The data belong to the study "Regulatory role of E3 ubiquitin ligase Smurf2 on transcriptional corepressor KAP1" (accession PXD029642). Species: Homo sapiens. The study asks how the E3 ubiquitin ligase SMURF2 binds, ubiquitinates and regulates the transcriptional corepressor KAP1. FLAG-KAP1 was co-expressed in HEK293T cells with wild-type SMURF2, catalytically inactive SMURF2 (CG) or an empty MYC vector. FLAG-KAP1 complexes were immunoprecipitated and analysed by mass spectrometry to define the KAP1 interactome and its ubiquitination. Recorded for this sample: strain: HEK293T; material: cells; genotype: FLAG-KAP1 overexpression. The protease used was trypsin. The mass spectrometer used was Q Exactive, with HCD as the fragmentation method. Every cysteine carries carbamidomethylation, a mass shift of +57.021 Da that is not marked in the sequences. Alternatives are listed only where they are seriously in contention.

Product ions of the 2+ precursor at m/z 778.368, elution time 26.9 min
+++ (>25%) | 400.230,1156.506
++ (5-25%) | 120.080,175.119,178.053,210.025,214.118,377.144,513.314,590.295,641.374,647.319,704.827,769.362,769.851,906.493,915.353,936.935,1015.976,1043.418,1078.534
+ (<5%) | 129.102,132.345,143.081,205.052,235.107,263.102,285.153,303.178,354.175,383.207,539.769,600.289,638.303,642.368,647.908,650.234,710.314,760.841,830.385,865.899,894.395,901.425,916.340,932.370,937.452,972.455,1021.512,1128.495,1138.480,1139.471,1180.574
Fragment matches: y1 +R (175.119), y2 +Q (303.178), y3 +P (400.230), y4 +I (513.314), y5 +Q (641.374), y7 +QH (906.493), y8 +D (1021.512), y9 +G (1078.534), y9++ (539.769), y10++ +T (590.295), y11++ +N (647.319), y12++ +D (704.827), b2 +FD (263.102), b3 +N (377.144), b6 +TGD (650.234), b8 +QH (915.353), b9 +Q (1043.418), b10 +I (1156.506), y3-NH3 (383.207), y11-H2O++ (638.303), b10-H2O (1138.480), b10-NH3 (1139.471), a2 (235.107), prec-H2O++ (769.362), prec-NH3++ (769.851), immonium F (120.080)
Call: FDNTGDQHQIPQR (99%)
Elemental formula: C65H98N22O23; Calculated monoisotopic mass: 1554.7175 Da; Protein match: Zinc finger protein 77 (ZNF77, Q15935); Location: 89-101; Protein's organism: Homo sapiens; Neutral mass: 1554.721 Da; Order not fixed by the main ion series: Q7-H8